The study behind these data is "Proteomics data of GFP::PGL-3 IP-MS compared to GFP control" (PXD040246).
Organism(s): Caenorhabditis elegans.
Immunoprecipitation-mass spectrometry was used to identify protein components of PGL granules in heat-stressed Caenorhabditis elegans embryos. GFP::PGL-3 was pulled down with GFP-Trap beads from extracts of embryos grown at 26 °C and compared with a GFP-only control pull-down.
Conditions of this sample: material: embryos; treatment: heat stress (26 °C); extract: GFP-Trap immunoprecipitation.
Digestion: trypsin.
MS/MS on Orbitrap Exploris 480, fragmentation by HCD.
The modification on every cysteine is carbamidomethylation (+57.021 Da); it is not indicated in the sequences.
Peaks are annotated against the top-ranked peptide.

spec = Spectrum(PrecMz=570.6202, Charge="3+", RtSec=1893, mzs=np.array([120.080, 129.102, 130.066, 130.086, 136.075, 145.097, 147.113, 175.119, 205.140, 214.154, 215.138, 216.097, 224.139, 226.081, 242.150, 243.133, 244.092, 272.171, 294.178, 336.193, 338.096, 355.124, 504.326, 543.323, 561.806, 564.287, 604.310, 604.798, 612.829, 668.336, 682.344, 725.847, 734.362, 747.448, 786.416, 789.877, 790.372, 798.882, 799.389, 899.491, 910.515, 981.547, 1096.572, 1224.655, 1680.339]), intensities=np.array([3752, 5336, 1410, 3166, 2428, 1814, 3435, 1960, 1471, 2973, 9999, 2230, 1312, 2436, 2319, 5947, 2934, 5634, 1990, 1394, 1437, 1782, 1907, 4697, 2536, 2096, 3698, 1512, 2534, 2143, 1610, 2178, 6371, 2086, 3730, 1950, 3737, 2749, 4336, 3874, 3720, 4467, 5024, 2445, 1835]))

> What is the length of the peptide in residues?
Number of residues: 14.

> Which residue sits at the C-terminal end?
Lysine, written K.

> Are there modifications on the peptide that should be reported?
The answer is no.

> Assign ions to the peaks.
120.08 (immonium F); 129.10 (y1-H2O); 130.09 (y1-NH3); 136.08 (immonium Y); 147.11 (y1); 215.14 (a2); 216.10 (int(EN-CO)); 226.08 (int(EN-H2O)); 243.13 (b2); 244.09 (int(EN)); 294.18 (y2); 604.31 (y10-NH3 2+); 612.83 (y10 2+); 668.34 (y11-H2O 2+); 725.85 (y12-NH3 2+); 734.36 (y12 2+); 747.45 (y6); 789.88 (y13-H2O 2+); 790.37 (y13-NH3 2+); 798.88 (y13 2+); 799.39 (y13 2+ iso1); 910.52 (y7); 981.55 (y8); 1096.57 (y9)

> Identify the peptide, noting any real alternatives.
LENEQDAYSRPLFK
Probability: 99%

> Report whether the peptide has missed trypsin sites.
None.

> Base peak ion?
The ion at m/z 215.138 is a2, corresponding to the first 2 residues (LE), charge 1+, minus CO.

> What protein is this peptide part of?
Condensin complex subunit 1 (dpy-28, Q9U2M1), residues 905 to 918.